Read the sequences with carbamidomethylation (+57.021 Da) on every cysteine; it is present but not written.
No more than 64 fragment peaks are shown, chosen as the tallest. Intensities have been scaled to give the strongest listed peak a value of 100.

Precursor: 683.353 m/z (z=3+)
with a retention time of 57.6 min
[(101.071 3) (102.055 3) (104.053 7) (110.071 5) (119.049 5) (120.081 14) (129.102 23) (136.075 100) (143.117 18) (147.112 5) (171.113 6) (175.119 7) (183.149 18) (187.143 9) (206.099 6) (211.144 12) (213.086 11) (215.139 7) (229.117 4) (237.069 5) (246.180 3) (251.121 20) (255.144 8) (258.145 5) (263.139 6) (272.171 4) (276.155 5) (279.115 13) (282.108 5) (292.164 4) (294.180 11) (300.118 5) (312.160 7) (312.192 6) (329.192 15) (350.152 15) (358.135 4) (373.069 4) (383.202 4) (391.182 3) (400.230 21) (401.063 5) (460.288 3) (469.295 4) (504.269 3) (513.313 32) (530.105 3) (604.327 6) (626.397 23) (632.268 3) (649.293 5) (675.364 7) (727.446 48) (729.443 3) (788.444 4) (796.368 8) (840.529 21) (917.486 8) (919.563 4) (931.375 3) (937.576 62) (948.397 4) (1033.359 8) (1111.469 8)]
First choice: YKQDNPDSYPLTILAGPR (98%)
Modifications: none
Elemental formula: C92H142N24O29
Theoretical neutral mass: 2047.0375 Da
Observed mass: 2047.037 Da
Order not shown by the fragments: Y1-K2, Q3-N5, P6-S8
Marked peaks: Imm-Q = 101.071; Imm-Y = 136.075; y1 = 175.119; internal PL-28 = 183.149; internal LT-28 = 187.143; internal PL = 211.144; internal PD = 213.086; internal LT = 215.139; y2-17 = 255.144; y2 = 272.171; internal PDS-18 = 282.108; b2 = 292.164; internal PLT-18 = 294.180; internal PDS = 300.118; internal PLT = 312.192; y3 = 329.192; internal QDN = 358.135; y4-17 = 383.202; y4 = 400.230; y9-18^2 = 460.288; y9^2 = 469.295; y5 = 513.313; y6 = 626.397; b5-17 = 632.268; b5 = 649.293; y7 = 727.446; y8 = 840.529; y9-18 = 919.563; b8-17 = 931.375; y9 = 937.576; b8 = 948.397; b9 = 1111.469

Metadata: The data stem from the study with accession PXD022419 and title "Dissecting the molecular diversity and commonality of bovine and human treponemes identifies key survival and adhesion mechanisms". Digestion of the proteins employed trypsin. Analysis was carried out on Q Exactive.